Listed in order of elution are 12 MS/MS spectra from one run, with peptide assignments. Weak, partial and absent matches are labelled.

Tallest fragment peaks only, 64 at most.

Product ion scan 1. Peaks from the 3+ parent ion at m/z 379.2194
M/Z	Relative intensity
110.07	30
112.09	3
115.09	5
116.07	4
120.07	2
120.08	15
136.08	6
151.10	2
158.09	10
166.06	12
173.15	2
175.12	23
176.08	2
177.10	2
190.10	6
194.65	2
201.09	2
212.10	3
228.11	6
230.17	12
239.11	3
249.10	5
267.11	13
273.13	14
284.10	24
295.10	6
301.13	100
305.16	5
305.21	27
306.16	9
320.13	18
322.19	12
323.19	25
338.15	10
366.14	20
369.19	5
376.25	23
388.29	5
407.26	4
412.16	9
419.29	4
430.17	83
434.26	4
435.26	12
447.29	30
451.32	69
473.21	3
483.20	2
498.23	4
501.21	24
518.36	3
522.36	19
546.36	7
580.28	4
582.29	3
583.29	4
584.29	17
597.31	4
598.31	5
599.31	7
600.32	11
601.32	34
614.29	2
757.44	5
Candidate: YHEALAK[TMTpro], 0.98
Elemental formula: C46[13C]7H83N11[15N]2O14
Fragment ions: 110.07: Imm-H | 136.08: Imm-Y | 201.09: EA internal | 239.11: HE-CO internal | 249.10: HE-H2O internal | 267.11: HE internal | 273.13: a2 | 301.13: b2 | 305.21: cleaved tag | 320.13: HEA-H2O internal | 338.15: HEA internal | 412.16: b3-H2O | 430.17: b3 | 451.32: y1 | 473.21: a4 | 483.20: b4-H2O | 501.21: b4 | 522.36: y2 | 614.29: b5

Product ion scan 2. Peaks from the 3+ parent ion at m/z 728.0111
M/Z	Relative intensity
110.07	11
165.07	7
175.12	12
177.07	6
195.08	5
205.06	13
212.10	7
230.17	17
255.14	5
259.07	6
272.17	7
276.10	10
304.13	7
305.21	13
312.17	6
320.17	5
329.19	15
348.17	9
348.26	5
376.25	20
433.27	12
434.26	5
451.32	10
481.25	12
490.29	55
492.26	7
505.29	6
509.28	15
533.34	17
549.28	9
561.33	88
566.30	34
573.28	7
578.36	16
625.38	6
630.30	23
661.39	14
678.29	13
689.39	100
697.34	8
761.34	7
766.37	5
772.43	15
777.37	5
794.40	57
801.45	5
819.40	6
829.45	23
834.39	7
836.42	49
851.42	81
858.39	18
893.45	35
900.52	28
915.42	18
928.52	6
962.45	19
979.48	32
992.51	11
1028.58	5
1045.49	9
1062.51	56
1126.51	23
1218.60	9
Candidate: [TMTpro]-AGGAQM[Oxidation]GVM[Oxidation]QGPMGPM[Oxidation]GPR, 0.50 or [TMTpro]-AGGAQM[Oxidation]GVM[Oxidation]QGPMGP[Oxidation]MGPR, 0.25 or anything else, 0.25
Fragment ions (best match): 175.12: y1 | 177.07: M[Oxidation]G-CO internal | 205.06: M[Oxidation]G internal | 255.14: y2-NH3 | 272.17: y2 | 276.10: QM[Oxidation] internal | 304.13: M[Oxidation]GV internal | 305.21: cleaved tag | 312.17: y3-NH3 | 329.19: y3 | 348.26: a1 | 376.25: b1 | 433.27: b2 | 490.29: b3 | 509.28: y5-CH4SO | 533.34: a4 | 561.33: b4 | 566.30: y6-CH4SO | 573.28: y5 | 630.30: y6 | 661.39: a5 | 689.39: b5 | 697.34: y7-CH4SO | 761.34: y7 | 772.43: b6-CH4SO | 794.40: y8-CH4SO | 819.40: b6-NH3 | 829.45: b7-CH4SO | 836.42: b6 | 851.42: y9-CH4SO | 858.39: y8 | 893.45: b7 | 915.42: y9 | 928.52: b8-CH4SO | 979.48: y10-CH4SO | 992.51: b8 | 1126.51: y11-CH4SO

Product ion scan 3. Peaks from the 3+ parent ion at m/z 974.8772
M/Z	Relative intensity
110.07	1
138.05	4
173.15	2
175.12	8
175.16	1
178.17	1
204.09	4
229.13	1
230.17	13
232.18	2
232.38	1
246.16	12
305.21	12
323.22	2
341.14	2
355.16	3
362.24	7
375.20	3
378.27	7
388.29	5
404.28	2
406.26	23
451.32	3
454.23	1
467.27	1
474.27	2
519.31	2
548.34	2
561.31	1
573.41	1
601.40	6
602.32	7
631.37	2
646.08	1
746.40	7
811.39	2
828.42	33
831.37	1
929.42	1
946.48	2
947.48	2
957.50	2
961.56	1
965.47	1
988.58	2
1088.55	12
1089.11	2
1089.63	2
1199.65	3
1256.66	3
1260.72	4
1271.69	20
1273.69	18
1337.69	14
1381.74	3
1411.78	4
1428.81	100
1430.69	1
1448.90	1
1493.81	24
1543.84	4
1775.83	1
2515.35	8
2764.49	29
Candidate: [TMTpro]-TPQDAEK[TMTpro]DPAK[TMTpro]PEQVEAR via the M+1 peak, 0.99
Elemental formula: C108[13C]21H212N28[15N]6O41
Fragment ions: 175.12: y1 | 229.13: y2-NH3 | 246.16: y2 | 305.21: cleaved tag | 341.14: PQD internal | 355.16: PEQ internal | 375.20: y3 | 378.27: a1 | 406.26: b1 | 454.23: PEQV internal | 474.27: y4 | 548.34: K[TMTpro]D internal | 601.40: PAK[TMTpro] internal | 602.32: y5 | 631.37: b3 | 746.40: b4 | 811.39: y7-NH3 | 828.42: y7 | 946.48: b6 | 947.48: b6 iso1 | 988.58: y12^2+ | 1260.72: y8 | 1411.78: y10-NH3 | 1428.81: y10 | 1493.81: b8 | 1543.84: y11

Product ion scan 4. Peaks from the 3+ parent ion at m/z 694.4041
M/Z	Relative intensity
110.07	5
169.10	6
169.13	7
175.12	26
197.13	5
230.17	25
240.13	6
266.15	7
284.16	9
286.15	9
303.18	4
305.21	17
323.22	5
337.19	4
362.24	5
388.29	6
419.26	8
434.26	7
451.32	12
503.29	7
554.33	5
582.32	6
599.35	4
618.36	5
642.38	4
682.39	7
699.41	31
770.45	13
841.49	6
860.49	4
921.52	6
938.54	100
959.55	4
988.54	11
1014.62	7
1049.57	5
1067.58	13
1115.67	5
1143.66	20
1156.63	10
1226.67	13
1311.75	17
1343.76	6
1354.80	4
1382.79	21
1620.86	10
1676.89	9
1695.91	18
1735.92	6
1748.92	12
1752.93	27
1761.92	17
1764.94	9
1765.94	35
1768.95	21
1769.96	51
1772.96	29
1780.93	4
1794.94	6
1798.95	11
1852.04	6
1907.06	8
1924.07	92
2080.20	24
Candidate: none found

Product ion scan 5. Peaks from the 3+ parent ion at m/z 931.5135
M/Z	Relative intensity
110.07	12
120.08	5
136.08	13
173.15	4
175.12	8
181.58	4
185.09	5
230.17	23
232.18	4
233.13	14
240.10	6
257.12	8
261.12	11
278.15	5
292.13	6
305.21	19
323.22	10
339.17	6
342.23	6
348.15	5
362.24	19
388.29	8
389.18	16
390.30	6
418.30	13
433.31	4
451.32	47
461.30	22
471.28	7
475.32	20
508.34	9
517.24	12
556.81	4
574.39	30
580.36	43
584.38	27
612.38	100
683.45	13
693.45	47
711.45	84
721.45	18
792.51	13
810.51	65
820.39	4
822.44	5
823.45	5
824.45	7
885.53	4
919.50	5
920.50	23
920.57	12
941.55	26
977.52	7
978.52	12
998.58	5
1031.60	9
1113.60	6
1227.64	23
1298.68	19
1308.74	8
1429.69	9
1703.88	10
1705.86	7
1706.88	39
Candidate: [TMTpro]-LGHVVMGNN[Deamidated]AVSPYQQVIEK[TMTpro], 0.60 or [TMTpro]-LGHVVMGN[Deamidated]NAVSPYQQVIEK[TMTpro], 0.35
Fragment ions (best match): 110.07: Imm-H | 136.08: Imm-Y | 185.09: SP internal | 233.13: PY-CO internal | 257.12: QQ internal | 261.12: PY internal | 292.13: YQ internal | 305.21: cleaved tag | 348.15: SPY internal | 389.18: PYQ internal | 390.30: a1 | 418.30: b1 | 433.31: y1-H2O | 451.32: y1 | 471.28: b6^2+ | 475.32: b2 | 517.24: PYQQ internal | 556.81: b8^2+ | 580.36: y2 | 584.38: a3 | 612.38: b3 | 683.45: a4 | 693.45: y3 | 711.45: b4 | 792.51: y4 | 810.51: b5 | 920.57: y5 | 941.55: b6 | 998.58: b7 | 1031.60: y6-NH3 | 1227.64: b9 | 1298.68: b10 | 1308.74: y8

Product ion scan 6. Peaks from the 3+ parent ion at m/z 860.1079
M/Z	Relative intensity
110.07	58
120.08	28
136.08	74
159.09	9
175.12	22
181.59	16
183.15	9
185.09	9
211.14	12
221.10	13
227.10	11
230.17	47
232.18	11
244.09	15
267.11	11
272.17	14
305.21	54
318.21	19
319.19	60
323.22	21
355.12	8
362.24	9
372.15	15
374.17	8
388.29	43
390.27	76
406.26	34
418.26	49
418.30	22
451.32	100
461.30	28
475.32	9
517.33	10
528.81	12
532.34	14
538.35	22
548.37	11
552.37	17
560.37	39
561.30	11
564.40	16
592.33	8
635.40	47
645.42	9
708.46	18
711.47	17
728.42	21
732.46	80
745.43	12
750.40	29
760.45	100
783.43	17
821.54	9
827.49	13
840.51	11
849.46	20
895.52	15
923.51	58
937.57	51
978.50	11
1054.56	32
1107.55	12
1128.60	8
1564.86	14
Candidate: [TMTpro]-LGGLDYMYSAQGN[Deamidated]GGGPPSK[TMTpro], 0.80 or [TMTpro]-LGGLDYMYSAQ[Deamidated]GNGGGPPSK[TMTpro], 0.10
Fragment ions (best match): 136.08: Imm-Y | 305.21: cleaved tag | 318.21: y3^2+ | 372.15: AQGN[Deamidated] internal | 418.30: b1 | 451.32: y1 | 475.32: b2 | 532.34: b3 | 538.35: y2 | 635.40: y3 | 645.42: b4 | 732.46: y4 | 760.45: b5 | 895.52: a6 | 923.51: b6 | 1054.56: b7

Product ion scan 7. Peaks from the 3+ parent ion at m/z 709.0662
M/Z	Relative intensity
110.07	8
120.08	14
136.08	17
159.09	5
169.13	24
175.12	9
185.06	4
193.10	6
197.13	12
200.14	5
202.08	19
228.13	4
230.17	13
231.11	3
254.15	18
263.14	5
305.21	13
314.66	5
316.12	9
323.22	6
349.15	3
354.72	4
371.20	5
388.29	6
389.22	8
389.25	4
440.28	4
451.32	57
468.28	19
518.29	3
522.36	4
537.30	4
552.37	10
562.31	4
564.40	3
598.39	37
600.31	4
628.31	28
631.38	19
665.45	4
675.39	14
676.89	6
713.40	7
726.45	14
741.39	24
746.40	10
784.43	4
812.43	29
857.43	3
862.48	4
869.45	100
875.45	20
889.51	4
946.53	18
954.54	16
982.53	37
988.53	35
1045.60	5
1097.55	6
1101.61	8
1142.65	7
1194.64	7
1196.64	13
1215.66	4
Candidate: [TMTpro]-YC[Carbamidomethyl]LAGLPVGYQFK[TMTpro] via the M+1 peak, 0.99
Elemental formula: C88[13C]14H156N18[15N]4O24S
Fragment ions: 120.08: Imm-F | 136.08: Imm-Y | 169.13: PV-CO internal | 197.13: PV internal | 254.15: PVG internal | 305.21: cleaved tag | 349.15: GYQ internal | 440.28: a1 | 451.32: y1 | 468.28: b1 | 598.39: y2 | 600.31: a2 | 628.31: b2 | 713.40: a3 | 726.45: y3 | 741.39: b3 | 784.43: a4 | 812.43: b4 | 869.45: b5 | 889.51: y4 | 946.53: y5 | 954.54: a6 | 982.53: b6 | 1045.60: y6 | 1142.65: y7

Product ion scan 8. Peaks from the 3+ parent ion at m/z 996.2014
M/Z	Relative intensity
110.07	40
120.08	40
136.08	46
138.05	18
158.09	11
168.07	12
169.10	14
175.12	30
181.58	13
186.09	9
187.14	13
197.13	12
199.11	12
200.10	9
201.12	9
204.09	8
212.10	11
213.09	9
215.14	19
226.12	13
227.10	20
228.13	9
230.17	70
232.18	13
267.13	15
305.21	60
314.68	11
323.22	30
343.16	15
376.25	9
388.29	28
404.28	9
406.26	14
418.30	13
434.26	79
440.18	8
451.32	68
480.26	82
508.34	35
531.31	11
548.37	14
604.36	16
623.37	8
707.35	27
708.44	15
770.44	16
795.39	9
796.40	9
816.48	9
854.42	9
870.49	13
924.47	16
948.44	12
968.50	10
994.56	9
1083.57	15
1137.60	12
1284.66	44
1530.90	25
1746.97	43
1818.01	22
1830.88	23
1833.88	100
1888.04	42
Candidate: [TMTpro]-EPPLELK[TMTpro]DTDAAVGDNIGYITF, 0.99
Elemental formula: C123[13C]14H214N26[15N]4O43
Specificity: one end was not made by the enzyme
Fragment ions: 120.08: Imm-F | 136.08: Imm-Y | 228.13: AVG internal | 267.13: y2 | 305.21: cleaved tag | 343.16: DNI internal | 406.26: a1 | 434.26: b1 | 531.31: b2 | 708.44: b7^2+ | 816.48: b9^2+ | 870.49: b5 | 994.56: b13^2+ | 1137.60: b16^2+ | 1530.90: b8 | 1746.97: b10 | 1818.01: b11

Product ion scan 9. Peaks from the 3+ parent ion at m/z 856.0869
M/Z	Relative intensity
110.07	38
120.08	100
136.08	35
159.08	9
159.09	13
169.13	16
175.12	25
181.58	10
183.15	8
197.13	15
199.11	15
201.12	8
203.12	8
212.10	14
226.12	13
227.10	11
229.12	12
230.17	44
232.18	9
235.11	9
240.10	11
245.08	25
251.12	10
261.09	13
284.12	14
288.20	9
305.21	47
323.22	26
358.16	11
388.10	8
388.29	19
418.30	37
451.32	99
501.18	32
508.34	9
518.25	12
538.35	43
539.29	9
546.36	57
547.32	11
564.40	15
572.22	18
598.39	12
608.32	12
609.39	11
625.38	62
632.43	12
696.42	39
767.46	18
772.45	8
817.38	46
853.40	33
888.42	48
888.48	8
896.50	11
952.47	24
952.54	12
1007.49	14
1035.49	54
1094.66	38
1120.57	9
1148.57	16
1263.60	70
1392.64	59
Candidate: VRGPEYDAFLDEFMEAASSK[TMTpro], 0.99
Elemental formula: C108[13C]7H173N25[15N]2O37S
Fragment ions: 120.08: b2-NH3^2+ | 136.08: Imm-Y | 159.08: AS internal | 199.11: PE-CO internal | 201.12: LD-CO internal | 227.10: PE internal | 229.12: LD internal | 245.08: DE internal | 261.09: ME internal | 284.12: GPE internal | 305.21: cleaved tag | 358.16: LDE internal | 451.32: y1 | 518.25: b9^2+ | 538.35: y2 | 539.29: b5 | 625.38: y3 | 696.42: y4 | 767.46: y5 | 817.38: b7 | 888.42: b8 | 896.50: y6 | 1007.49: a9 | 1035.49: b9 | 1120.57: a10 | 1148.57: b10 | 1263.60: b11 | 1392.64: b12

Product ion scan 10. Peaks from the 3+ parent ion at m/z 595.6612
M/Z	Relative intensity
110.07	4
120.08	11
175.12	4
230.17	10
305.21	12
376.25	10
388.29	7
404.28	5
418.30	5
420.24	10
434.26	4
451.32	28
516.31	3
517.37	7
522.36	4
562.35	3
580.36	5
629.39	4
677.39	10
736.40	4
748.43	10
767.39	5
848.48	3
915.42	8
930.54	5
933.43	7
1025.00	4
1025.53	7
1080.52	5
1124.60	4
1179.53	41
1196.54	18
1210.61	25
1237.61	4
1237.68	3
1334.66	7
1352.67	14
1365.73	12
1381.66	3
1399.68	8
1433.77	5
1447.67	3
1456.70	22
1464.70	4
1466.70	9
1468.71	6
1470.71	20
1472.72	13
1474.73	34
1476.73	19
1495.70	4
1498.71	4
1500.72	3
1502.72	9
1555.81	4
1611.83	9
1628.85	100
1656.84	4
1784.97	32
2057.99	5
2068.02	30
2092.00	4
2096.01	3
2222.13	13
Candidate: no peptide assigned

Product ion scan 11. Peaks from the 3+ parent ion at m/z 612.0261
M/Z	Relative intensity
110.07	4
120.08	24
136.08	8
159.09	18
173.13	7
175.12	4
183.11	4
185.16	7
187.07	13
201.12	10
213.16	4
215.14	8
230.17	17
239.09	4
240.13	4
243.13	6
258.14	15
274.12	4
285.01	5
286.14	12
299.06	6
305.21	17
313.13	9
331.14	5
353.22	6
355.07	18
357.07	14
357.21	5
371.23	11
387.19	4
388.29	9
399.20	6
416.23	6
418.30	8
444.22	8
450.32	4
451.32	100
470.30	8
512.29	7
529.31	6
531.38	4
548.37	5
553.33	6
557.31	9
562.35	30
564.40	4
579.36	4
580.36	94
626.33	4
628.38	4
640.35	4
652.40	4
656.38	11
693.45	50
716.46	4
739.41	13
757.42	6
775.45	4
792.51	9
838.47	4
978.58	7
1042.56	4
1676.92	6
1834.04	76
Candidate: WSGLLVTVGEVLEK[TMTpro], 0.99
Elemental formula: C79[13C]7H141N17[15N]2O24
Fragment ions: 159.09: Imm-W | 173.13: VT-CO internal | 183.11: VT-H2O internal | 185.16: LV-CO internal | 187.07: GE internal | 201.12: VT internal | 213.16: LV internal | 215.14: LE-CO internal | 240.13: SGL-H2O internal | 243.13: LE internal | 258.14: SGL internal | 274.12: b2 | 286.14: VGE internal | 305.21: cleaved tag | 313.13: b3-H2O | 331.14: b3 | 357.21: VTVG internal | 371.23: SGLL internal | 387.19: TVGE internal | 416.23: a4 | 444.22: b4 | 451.32: y1 | 529.31: a5 | 557.31: b5 | 562.35: y2-H2O | 580.36: y2 | 628.38: a6 | 656.38: b6 | 693.45: y3 | 739.41: b7-H2O | 757.42: b7 | 792.51: y4 | 838.47: b8-H2O | 978.58: y6 | 1042.56: b10

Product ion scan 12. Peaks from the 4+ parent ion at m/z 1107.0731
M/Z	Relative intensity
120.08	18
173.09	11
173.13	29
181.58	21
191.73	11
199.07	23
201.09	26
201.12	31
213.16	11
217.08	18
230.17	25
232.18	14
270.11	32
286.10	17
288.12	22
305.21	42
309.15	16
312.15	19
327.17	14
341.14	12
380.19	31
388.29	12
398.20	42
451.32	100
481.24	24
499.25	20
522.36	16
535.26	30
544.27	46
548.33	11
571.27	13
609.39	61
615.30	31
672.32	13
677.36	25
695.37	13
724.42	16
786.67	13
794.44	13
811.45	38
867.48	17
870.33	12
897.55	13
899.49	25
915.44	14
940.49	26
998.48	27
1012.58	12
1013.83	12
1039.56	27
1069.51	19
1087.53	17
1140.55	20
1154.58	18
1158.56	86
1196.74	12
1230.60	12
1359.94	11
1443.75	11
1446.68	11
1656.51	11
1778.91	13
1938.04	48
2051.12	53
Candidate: TGPAATTLSDTAAAESLVDSSEVTVIGFFK[TMTpro]DVESDSAK[TMTpro], 0.90
Elemental formula: C180[13C]14H312N42[15N]4O70
Fragment ions: 120.08: Imm-F | 173.09: AT internal | 173.13: LS-CO internal | 199.07: DT-H2O internal | 201.09: AE internal | 201.12: LS internal | 213.16: LV internal | 217.08: DT internal | 270.11: DTA-H2O internal | 288.12: DTA internal | 305.21: cleaved tag | 309.15: b4-H2O | 327.17: b4 | 380.19: b5-H2O | 398.20: b5 | 451.32: y1 | 481.24: b6-H2O | 499.25: b6 | 522.36: y2 | 548.33: K[TMTpro]D internal | 609.39: y3 | 695.37: b8-H2O | 724.42: y4 | 811.45: y5 | 867.48: y10^2+ | 915.44: b10 | 940.49: y6 | 998.48: b11-H2O | 1039.56: y7 | 1069.51: b12-H2O | 1087.53: b12 | 1140.55: b13-H2O | 1154.58: y8 | 1158.56: b13 | 1938.04: y12 | 2051.12: y13

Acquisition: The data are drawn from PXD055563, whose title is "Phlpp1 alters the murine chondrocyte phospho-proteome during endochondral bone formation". The sample originates from Mus musculus. The protein sample was treated with trypsin for digestion. Spectra were acquired on Orbitrap Fusion Lumos.